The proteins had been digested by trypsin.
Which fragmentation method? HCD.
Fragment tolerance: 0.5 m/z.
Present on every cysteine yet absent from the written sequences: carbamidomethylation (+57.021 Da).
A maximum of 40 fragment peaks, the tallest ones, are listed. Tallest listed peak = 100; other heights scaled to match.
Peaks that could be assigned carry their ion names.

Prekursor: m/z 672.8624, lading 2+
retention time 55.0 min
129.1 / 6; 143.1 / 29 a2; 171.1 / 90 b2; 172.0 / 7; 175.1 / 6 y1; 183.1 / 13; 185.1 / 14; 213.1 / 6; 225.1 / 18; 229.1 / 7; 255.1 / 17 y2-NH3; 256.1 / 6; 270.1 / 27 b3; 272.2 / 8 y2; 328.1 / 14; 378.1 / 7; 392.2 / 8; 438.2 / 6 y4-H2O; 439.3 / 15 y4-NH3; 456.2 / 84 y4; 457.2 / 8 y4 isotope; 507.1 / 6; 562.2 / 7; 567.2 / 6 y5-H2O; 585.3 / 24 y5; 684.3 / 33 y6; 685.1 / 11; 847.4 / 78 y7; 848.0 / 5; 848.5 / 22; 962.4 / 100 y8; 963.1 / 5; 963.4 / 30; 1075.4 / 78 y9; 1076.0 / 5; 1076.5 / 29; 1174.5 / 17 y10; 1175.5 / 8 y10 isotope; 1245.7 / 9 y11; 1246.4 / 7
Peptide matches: {"VAVLDYVEPSPR": 0.99}
Monoisotopic mass: 1343.7085 Da; Error: +1.3 ppm; Share of listed intensity explained: 73%; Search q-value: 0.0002; Order not fixed by the main ion series: P9-S10